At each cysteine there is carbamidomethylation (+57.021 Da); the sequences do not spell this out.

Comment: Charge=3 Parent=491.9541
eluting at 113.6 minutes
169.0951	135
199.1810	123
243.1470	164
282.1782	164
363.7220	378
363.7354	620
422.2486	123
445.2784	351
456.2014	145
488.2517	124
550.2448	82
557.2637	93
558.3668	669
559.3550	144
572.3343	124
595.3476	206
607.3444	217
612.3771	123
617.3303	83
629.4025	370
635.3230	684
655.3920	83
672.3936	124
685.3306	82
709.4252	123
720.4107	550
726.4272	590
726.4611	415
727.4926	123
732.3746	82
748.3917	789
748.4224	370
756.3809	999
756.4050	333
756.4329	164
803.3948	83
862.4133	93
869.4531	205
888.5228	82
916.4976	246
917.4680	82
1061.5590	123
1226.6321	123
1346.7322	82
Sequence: LFKDMIPAIANKI - firm
Theoretical neutral mass: 1472.8425 Da; Precursor error: -1.4 ppm; Observed mass: 1472.840 Da; Stretches of unproven order: L1-F2, K3-M5, A10-I13
Peak annotations:
- b6, 748.3917
- b5, 635.3230
- y5, 558.3668
- y7^2, 363.7354
- a6, 720.4107
- y7, 726.4611
- y6, 629.4025
- y4, 445.2784
- b8, 916.4976
- y11^2, 607.3444
- b2-18, 243.1470
- internal-KDMI, 488.2517
- y6-17, 612.3771
- y7-17, 709.4252

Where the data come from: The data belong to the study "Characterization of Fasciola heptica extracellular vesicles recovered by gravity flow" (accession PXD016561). Organism of origin: Fasciola hepatica. Proteolysis: trypsin.